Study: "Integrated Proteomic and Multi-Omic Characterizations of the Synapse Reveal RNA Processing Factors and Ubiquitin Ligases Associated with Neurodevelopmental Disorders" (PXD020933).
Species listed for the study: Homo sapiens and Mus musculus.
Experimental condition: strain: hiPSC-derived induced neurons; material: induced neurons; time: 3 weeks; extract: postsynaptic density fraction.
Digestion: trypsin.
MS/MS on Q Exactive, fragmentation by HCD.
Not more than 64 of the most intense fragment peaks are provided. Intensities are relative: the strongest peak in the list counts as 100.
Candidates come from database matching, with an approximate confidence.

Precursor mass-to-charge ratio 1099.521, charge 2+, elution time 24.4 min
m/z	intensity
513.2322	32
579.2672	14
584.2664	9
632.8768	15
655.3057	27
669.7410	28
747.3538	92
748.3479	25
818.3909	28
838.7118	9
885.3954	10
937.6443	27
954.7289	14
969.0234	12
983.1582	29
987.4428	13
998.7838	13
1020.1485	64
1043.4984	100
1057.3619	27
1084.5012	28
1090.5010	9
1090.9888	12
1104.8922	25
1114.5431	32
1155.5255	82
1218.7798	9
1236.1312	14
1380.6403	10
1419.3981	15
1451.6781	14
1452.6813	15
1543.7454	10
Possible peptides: no reliable match